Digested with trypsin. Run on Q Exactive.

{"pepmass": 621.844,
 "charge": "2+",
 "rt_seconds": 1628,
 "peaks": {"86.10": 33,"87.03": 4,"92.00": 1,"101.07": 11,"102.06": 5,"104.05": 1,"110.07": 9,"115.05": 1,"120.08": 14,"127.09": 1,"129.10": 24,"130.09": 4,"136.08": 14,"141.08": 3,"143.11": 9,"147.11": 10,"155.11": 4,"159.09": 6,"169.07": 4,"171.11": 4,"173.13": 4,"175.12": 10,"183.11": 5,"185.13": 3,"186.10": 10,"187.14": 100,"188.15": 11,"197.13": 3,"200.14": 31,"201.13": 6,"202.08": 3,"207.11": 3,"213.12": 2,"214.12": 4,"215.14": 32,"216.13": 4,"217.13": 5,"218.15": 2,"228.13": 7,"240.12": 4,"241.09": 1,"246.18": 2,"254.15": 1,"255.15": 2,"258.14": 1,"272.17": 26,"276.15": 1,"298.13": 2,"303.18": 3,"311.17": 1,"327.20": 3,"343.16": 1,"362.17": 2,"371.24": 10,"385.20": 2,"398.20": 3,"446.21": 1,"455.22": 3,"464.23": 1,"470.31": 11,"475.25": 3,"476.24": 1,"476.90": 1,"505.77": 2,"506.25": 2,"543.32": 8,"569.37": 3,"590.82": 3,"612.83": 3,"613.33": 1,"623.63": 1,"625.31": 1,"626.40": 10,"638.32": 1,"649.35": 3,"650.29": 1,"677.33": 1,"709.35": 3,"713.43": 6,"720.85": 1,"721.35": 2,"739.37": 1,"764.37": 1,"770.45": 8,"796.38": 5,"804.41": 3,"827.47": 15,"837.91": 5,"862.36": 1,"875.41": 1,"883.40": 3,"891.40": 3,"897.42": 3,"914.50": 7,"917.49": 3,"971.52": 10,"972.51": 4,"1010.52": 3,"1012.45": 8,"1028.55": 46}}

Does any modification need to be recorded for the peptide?
No modification to report.

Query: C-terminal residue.
R, arginine.

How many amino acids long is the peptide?
A total of 14 residues.

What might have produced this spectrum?
TLGGSGGSGVVVPR
Match confidence: near certain

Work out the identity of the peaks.
86.10 L/I immonium | 115.05 internal GG | 187.14 a2 | 197.13 b2-H2O | 202.08 internal GGS | 215.14 b2 | 228.13 internal LGG | 254.15 b3-H2O | 255.15 y2-NH3 | 272.17 y2 | 311.17 b4-H2O | 371.24 y3 | 398.20 b5-H2O | 455.22 b6-H2O | 470.31 y4 | 505.77 y12-H2O(2+) | 569.37 y5 | 612.83 parent-H2O(2+) | 613.33 parent-NH3(2+) | 626.40 y6 | 713.43 y7 | 770.45 y8 | 827.47 y9 | 914.50 y10 | 971.52 b12 | 1028.55 y12

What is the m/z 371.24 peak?
Peak at m/z 371.24, assigned y3: the last 3 residues (VPR), charge 1+.

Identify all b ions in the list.
b2 and b12.

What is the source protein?
(wild Malaysian banana) hypothetical protein (GSMUA_296900.1, A0A804HTJ3, Musa acuminata), residues 2 to 15; the same sequence is also encoded elsewhere (other genes: 2).

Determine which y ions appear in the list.
y2, y3, y4, y5, y6, y7, y8, y9, y10 and y12.